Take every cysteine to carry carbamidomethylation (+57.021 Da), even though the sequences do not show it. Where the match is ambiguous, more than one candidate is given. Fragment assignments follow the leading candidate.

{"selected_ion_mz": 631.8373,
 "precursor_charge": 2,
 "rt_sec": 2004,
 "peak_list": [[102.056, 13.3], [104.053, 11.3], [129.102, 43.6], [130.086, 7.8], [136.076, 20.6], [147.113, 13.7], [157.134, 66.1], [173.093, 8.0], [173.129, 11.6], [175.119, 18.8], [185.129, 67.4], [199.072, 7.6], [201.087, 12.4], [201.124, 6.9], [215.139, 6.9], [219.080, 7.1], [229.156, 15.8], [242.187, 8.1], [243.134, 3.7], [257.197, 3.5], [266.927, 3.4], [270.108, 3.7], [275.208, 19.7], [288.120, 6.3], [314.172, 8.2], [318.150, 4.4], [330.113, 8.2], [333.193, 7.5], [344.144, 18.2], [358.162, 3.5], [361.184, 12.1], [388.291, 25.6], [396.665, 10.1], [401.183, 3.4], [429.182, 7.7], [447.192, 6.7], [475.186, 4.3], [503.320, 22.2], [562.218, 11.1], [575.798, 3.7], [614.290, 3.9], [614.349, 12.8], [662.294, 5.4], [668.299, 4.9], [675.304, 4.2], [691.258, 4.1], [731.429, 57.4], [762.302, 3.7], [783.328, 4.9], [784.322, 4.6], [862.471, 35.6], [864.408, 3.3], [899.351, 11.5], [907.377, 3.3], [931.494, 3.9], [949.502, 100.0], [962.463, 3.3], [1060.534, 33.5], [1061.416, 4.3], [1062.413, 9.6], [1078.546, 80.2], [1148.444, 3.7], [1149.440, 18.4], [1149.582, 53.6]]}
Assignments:
* 102.056 = Imm-E
* 104.053 = Imm-M
* 129.102 = y1-H2O+
* 130.086 = y1-NH3+
* 147.113 = y1+
* 157.134 = a2+
* 173.093 = internal AE-CO
* 185.129 = b2+
* 201.087 = internal AE
* 219.080 = internal SM
* 242.187 = internal IK
* 257.197 = y2-H2O+
* 270.108 = internal AES-H2O
* 275.208 = y2+
* 288.120 = internal AES
* 314.172 = b3+
* 318.150 = internal SMV
* 344.144 = internal VED
* 358.162 = internal EDI
* 388.291 = y3+
* 447.192 = internal ESMV
* 475.186 = internal MVED
* 503.320 = y4+
* 614.349 = y5-H2O+
* 731.429 = y6+
* 862.471 = y7+
* 931.494 = y8-H2O+
* 949.502 = y8+
* 1060.534 = y9-H2O+
* 1078.546 = y9+
* 1149.582 = y10+
Proposed peptide: IAESMVEDIKK
Assignment confidence: medium, 70%
Other contenders: LAESMVEDIKK (very low, 25%)
Precursor neutral mass: 1261.660 Da

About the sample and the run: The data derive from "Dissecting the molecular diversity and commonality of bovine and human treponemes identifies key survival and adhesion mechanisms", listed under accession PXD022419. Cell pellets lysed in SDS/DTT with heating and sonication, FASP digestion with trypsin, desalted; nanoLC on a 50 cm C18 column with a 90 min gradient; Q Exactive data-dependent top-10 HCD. Sample conditions: organism: Treponema phagedenis; material: cell pellet. The proteins had been digested by trypsin. Measured on Q Exactive.